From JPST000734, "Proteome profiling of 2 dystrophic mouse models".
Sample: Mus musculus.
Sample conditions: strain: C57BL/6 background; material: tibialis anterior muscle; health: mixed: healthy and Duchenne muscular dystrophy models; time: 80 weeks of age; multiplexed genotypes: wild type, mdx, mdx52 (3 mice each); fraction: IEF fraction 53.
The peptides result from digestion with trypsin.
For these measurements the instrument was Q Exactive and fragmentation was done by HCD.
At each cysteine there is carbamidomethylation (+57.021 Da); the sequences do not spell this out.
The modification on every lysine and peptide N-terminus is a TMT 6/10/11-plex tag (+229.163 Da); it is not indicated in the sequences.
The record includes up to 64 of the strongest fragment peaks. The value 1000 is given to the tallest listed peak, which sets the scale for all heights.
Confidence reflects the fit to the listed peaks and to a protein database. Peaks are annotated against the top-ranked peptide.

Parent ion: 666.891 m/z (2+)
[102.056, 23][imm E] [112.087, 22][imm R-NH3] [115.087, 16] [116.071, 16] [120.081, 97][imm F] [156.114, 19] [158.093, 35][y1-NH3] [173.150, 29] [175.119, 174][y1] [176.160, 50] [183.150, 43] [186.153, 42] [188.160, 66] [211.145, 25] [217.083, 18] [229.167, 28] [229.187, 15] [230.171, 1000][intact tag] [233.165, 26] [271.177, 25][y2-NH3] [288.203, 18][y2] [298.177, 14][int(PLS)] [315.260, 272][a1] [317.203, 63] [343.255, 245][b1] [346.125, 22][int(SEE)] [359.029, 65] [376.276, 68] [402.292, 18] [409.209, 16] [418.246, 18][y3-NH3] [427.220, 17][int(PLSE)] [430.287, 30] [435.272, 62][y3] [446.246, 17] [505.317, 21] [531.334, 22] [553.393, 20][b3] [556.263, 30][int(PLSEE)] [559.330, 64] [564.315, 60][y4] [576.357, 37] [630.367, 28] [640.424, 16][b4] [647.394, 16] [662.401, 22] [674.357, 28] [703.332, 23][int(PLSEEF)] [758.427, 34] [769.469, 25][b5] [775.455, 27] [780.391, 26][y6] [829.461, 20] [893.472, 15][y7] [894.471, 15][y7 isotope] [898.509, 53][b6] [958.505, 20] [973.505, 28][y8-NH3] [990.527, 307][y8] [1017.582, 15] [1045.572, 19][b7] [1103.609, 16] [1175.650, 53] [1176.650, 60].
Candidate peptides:
  IPLSEEFLR | firm, 99%
PTMs: only the fixed ones
Calculated monoisotopic mass: 1331.7652 Da
Explained intensity: 70%
Cleavages seen: 8 of 8
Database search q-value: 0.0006
Organism: Mus musculus
Neutral mass: 1331.767 Da
Probably mixed in: SLEAQAEK (2+), giving y1 at 376.276; b2 at 430.287; y2 at 505.317; b3 at 559.330; y3 at 576.357; b4 at 630.367; b5 at 758.427; y5 at 775.455; b6 at 829.461; b7 at 958.505; y7 at 1017.582